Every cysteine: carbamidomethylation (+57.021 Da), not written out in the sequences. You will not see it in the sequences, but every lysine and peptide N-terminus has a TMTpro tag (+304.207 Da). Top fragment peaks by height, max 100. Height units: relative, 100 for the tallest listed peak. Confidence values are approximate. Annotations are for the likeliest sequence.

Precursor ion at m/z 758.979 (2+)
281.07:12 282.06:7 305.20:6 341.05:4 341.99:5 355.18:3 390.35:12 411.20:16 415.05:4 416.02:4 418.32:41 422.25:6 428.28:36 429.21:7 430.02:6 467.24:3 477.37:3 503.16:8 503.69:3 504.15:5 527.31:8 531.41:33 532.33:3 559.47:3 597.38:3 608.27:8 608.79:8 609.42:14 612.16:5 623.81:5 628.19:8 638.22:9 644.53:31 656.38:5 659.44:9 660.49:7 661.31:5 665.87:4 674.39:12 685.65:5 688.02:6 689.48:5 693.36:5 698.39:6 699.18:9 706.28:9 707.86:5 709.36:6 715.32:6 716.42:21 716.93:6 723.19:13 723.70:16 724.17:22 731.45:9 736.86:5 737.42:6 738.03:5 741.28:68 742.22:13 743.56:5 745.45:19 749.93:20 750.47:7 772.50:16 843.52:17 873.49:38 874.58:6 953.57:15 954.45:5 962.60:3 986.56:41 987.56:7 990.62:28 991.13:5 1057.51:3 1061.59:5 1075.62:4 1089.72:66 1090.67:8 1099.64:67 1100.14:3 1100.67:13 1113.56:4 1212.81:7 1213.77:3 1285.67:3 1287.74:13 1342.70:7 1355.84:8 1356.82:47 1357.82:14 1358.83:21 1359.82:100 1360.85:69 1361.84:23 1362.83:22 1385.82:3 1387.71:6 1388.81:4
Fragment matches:
428.28,y4
527.31,y5
674.39,y6
745.45,y7
873.49,y8
986.56,y9
1099.64,y10
418.32,b1
531.41,b2
644.53,b3
772.50,b4
843.52,b5
990.62,b6
1089.72,b7
411.20,y4-NH3
656.38,y6-H2O
390.35,a1
962.60,a6
749.93,parent-H2O++
429.21,y4 M+1
532.33,b2 M+1
874.58,y8 M+1
987.56,y9 M+1
1090.67,b7 M+1
First choice: LLLQAFVPGVR [99%]
Theoretical neutral mass: 1515.9462 Da; Matched intensity: 39%; Bonds covered: 7 of 10; Source protein: ATP-grasp domain-containing protein (KY5_2863, A0A291Q829); Protein positions: 165-175; Taxon: Streptomyces formicae; Observed mass: 1515.943 Da

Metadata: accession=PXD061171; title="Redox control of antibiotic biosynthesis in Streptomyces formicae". Organism of origin: Streptomyces formicae. Enzymatic digestion was performed using trypsin. Spectra from Orbitrap Eclipse, fragmentation method CID. Expect fragment mass errors of up to 0.5 m/z.